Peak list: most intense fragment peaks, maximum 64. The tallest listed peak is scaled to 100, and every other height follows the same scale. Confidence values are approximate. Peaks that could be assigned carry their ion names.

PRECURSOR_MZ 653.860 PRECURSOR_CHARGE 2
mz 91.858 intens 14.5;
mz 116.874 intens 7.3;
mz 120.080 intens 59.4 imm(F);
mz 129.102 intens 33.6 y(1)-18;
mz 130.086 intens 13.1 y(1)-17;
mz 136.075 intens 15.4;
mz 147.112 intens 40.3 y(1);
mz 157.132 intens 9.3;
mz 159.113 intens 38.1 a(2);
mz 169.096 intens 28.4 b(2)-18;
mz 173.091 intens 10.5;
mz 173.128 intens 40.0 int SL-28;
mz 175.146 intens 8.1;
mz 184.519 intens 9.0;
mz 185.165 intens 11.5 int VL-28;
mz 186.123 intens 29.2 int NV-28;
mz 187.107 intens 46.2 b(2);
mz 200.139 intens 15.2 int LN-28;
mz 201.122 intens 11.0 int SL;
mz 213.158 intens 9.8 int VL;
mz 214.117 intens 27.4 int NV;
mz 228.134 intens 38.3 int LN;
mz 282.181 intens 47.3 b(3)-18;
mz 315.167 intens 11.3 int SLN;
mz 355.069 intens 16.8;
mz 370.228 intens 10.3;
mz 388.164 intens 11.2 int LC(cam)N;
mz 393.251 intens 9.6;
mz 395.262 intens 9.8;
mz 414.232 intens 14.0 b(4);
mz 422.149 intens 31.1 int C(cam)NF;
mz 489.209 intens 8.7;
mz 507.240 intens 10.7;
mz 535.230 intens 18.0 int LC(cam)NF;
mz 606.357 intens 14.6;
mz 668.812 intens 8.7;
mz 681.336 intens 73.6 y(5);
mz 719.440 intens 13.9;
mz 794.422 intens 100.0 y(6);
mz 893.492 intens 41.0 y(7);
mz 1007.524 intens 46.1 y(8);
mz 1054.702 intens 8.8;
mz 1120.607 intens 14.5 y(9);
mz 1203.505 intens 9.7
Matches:
1. VSLNVLC(cam)NFIK, probability 99%
Modified residues: carbamidomethylation on C7; Calculated mass: 1305.7115 Da; Share of listed intensity explained: 81%; Bonds covered: 6 of 10; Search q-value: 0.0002; From protein: Exportin-T (LOS1, P33418); Observed mass: 1305.705 Da

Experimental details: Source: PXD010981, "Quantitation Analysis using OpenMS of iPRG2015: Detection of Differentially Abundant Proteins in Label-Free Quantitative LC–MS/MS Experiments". The sample was prepared from Saccharomyces cerevisiae. Protein cleavage by trypsin. Instrument: Q Exactive (fragmentation by HCD).